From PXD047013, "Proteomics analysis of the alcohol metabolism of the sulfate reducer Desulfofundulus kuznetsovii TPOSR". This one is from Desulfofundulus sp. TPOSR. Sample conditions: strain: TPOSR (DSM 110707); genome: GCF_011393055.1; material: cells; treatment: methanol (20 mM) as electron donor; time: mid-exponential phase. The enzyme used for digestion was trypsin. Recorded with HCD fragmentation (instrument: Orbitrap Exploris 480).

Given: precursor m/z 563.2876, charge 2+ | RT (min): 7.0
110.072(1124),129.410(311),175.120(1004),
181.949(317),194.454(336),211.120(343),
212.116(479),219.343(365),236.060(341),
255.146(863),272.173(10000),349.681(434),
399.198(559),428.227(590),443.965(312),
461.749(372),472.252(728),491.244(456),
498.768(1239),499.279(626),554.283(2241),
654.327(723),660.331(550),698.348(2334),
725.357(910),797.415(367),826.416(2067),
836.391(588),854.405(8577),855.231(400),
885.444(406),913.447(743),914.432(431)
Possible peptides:
#1 EAARPEAEPR, secure, 99%
Modified residues: none
Theoretical neutral mass: 1124.5574 Da
Error: +2.9 ppm
Matched intensity: 73%
Bond coverage: 6 of 9
Protein match: Phosphoglycerate kinase (pgk, A0A1M6C497)
Residues: 270-279
Residues the ladder does not order: A2-R4, P5-E6
Explained peaks: 272.173 -> y2, 854.405 -> b8, 698.348 -> y6, 554.283 -> p-H2O²⁺, 498.768 -> y9²⁺, 175.120 -> y1, 725.357 -> b7, 255.146 -> y2-NH3, 472.252 -> y4, 654.327 -> b6, 428.227 -> b4, 836.391 -> b8-H2O, 349.681 -> y6²⁺